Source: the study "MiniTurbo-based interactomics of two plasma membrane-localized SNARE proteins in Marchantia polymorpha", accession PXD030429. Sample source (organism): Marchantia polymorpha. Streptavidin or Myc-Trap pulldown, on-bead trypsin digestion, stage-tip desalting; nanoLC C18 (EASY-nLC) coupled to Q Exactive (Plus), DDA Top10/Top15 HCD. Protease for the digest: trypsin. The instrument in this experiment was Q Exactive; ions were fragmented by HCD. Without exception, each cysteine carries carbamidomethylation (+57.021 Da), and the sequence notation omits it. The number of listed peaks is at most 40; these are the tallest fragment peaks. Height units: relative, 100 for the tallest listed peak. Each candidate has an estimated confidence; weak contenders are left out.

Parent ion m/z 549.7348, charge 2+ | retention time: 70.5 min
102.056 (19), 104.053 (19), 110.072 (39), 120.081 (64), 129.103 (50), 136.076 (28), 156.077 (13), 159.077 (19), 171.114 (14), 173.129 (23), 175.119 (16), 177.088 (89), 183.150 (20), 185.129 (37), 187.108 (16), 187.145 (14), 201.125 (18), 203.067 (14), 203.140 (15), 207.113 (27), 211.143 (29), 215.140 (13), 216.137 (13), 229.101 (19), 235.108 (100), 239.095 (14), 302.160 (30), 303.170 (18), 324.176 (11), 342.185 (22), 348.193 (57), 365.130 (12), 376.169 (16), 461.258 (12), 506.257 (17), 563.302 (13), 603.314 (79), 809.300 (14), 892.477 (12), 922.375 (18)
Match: LPMFGCTDSA, uncertain
Precursor neutral mass: 1097.455 Da
Marked peaks:
177.088: y2
211.143: b2
342.185: b3
922.375: b8
159.077: y2-H2O
324.176: b3-H2O
183.150: a2
365.130: int(FGC)
376.169: int(PMF)
104.053: imm. M
120.081: imm. F